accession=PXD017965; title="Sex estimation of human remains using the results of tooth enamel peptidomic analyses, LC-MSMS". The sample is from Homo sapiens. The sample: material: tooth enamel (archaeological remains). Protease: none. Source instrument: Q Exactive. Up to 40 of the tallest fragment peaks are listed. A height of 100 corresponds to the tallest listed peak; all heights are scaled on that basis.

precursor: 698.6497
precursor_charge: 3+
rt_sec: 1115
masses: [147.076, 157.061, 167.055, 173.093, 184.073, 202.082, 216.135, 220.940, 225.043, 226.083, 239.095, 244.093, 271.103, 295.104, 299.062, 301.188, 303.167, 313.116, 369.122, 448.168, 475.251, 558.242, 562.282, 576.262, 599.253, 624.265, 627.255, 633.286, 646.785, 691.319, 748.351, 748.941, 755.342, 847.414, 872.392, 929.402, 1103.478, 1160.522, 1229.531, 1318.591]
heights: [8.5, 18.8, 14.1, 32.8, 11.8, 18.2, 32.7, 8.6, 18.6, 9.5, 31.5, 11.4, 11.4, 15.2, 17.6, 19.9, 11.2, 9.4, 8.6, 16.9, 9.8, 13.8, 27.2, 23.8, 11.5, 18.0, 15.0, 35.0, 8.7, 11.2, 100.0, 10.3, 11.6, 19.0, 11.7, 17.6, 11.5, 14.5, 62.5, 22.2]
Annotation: 173.093: y2, 301.188: y3, 475.251: y5, 562.282: y6, 691.319: y7, 748.351: y8, 847.414: y9, 202.082: b3, 627.255: b8, 755.342: b9, 929.402: b11, 1103.478: b13, 624.265: b15^2, 184.073: b3-18, 271.103: b4-18, 1229.531: b15-18, 599.253: a8, 216.135: KS internal, 303.167: KSS internal
Potential peptides:
- GGSSSGGHKSSSSGSVGESSSKGP (99%)
Modified residues: none
Formula: C80H132N28O38
Calculated monoisotopic mass: 2092.9257 Da
Bond coverage: 12 of 23
Protein: Keratin, type I cytoskeletal 10 (KRT10, P13645)
Position in protein: 559-582
Species: Homo sapiens
Measured neutral mass: 2092.927 Da